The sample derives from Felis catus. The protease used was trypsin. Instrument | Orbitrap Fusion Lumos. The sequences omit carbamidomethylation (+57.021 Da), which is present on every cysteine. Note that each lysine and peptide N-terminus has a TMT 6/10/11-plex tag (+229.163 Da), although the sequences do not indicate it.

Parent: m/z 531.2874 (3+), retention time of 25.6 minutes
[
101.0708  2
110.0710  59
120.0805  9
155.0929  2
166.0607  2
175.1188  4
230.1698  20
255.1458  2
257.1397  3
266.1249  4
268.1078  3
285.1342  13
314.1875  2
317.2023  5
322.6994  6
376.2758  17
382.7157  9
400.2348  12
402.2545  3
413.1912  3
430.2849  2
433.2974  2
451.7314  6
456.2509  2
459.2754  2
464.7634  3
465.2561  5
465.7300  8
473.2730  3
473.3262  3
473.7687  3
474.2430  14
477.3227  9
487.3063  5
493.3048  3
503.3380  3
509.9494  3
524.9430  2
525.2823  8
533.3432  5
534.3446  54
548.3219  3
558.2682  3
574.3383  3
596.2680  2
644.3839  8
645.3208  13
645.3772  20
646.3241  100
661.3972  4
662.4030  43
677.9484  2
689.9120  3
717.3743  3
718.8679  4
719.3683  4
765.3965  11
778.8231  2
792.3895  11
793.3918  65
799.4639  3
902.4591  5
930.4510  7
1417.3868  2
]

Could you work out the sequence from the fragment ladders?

In neutral form, the 3+ precursor at m/z 531.2874 has a mass of 1590.840 Da.

With water plus a proton (19.018) as the starting point, the y ladder from the C-terminus reads:
y1 376.2758: +357.2580 = K(+229.16)
y2 477.3227: +101.0469 = T
y3 534.3446: +57.0219 = G
y4 662.4030: +128.0584 = Q
y5 799.4639: +137.0609 = H
From the last y ion to the whole peptide (MH+): 792.38 = residues left unassigned

b series, reading in from the N-terminus, initial value a proton (1.007):
b1 317.2023: +316.1950 = S with the terminal +229.16
b 646.3241: +329.1218 = residues left unassigned
b 793.3918: +147.0677 = F
b 930.4510: +137.0592 = H

Together the steps give S[329.1218 Da]FHQGTK, with each open stretch written as its mass.

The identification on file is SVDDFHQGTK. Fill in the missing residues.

329.1218: VDD, 329.122 by calculation
Total: 1590.841 Da calculated, 1590.840 Da from the precursor.

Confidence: 99%
Fragment matches: 101.0708 [imm(Q)], 110.0710 [imm(H)], 120.0805 [imm(F)], 230.1698 [cleaved tag], 257.1397 [internal FH-CO], 266.1249 [internal HQ], 285.1342 [internal FH], 317.2023 [b1+], 322.6994 [y4-H2O++], 376.2758 [y1+], 400.2348 [y5++], 413.1912 [internal FHQ], 464.7634 [y6-H2O++], 465.2561 [y6-NH3++], 465.7300 [b6++], 473.7687 [y6++], 477.3227 [y2+], 525.2823 [precursor-H2O+++], 534.3446 [y3+], 558.2682 [b8++], 645.3772 [y4-NH3+], 646.3241 [b4+], 662.4030 [y4+], 765.3965 [a5+], 793.3918 [b5+], 799.4639 [y5+], 902.4591 [a6+], 930.4510 [b6+]